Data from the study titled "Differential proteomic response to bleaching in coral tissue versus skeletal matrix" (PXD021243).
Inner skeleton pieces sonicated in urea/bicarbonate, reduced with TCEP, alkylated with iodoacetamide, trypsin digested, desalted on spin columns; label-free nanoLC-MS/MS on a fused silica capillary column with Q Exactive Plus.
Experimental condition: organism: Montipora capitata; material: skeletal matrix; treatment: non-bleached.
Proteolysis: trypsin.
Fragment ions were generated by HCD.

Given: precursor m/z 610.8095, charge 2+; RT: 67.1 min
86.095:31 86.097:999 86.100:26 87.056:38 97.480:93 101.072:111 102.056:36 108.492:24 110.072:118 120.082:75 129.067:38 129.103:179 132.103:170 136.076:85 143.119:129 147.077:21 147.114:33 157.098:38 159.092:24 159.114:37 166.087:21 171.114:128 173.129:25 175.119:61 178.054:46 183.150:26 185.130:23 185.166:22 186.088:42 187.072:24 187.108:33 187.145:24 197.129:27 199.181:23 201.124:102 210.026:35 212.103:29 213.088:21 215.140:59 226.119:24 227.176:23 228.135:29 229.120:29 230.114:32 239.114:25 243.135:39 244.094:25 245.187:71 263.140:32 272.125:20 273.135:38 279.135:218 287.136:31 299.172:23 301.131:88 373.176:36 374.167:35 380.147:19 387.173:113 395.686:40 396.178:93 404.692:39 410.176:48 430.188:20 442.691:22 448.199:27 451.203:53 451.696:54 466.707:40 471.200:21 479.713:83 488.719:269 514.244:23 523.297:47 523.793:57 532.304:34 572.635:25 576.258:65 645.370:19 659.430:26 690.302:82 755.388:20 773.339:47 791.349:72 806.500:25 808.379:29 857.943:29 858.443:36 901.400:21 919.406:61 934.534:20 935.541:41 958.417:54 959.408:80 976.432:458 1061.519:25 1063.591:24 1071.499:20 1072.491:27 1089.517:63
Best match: HYFQNTQGLI (0.99)
Modified residues: none; Formula: C56H81N15O16; Theoretical neutral mass: 1219.5986 Da; Precursor error: +4.8 ppm; Share of listed intensity explained: 63%; Backbone bonds with an ion: 8 of 9; Residues the ladder does not order: H1-Y2
Peak annotations: y1 (132.103), y2 (245.187), b2 (301.131), b3 (448.199), b4 (576.258), b5 (690.302), b6 (791.349), b6++ (396.178), b7 (919.406), b8 (976.432), b8++ (488.719), b9 (1089.517), y2-H2O (227.176), b3-H2O (430.188), b6-H2O (773.339), b6-H2O++ (387.173), b7-H2O (901.400), b7-H2O++ (451.203), b7-NH3++ (451.696), b8-H2O (958.417), b8-NH3 (959.408), b8-H2O++ (479.713), b9-H2O (1071.499), b9-NH3 (1072.491), a2 (273.135), a9 (1061.519), internal GL-CO (143.119), internal GL (171.114), internal QG (186.088), internal TQ-H2O (212.103), internal TQ (230.114), internal TQG (287.136), internal QGL (299.172), L/I immonium (86.097), N immonium (87.056), Q immonium (101.072), H immonium (110.072), F immonium (120.082), Y immonium (136.076)